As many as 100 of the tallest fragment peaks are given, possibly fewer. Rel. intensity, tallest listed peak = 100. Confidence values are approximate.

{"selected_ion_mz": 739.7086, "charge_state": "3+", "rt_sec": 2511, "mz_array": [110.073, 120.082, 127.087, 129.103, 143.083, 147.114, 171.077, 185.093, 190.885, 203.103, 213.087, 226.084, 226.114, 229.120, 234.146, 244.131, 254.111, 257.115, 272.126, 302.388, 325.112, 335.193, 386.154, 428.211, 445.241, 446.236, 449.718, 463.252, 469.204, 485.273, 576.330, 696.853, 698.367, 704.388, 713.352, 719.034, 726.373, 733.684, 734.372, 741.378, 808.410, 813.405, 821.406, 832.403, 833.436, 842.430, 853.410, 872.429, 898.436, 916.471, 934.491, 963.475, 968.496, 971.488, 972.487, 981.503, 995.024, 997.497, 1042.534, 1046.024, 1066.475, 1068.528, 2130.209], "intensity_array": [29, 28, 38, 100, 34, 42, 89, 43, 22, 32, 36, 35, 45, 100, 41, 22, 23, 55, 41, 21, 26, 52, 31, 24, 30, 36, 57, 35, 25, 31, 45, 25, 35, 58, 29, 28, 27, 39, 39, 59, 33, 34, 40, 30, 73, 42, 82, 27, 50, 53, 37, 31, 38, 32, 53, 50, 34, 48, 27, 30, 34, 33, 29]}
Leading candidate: [+26.0157]-TEELNREVATNTEQLQTSK, probability 90%
Mods: an acetaldehyde adduct on the N-terminus
Error: +5.4 ppm
Measured neutral mass: 2216.104 Da
Order not shown by the fragments: T1-E2, L4-E7, T10-N11
Interpreted peaks:
* 129.103 = y1-H2O
* 229.120 = a2
* 833.436 = y7
* 704.388 = y6
* 449.718 = b7++
* 257.115 = b2
* 972.487 = y17-NH3++
* 916.471 = y16++
* 335.193 = y3
* 898.436 = b7
* 997.497 = b8
* 576.330 = y5
* 147.114 = y1
* 234.146 = y2
* 821.406 = b14++
* 934.491 = y8
* 463.252 = y4
* 1068.528 = b9
* 386.154 = b3
* 445.241 = y4-H2O

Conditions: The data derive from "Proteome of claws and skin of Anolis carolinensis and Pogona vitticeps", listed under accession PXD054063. Organisms in this study: Anolis carolinensis and Pogona vitticeps. Experimental condition: material: back skin. Digestion enzyme: trypsin. For these measurements the instrument was Orbitrap Exploris 480 and fragmentation was done by HCD.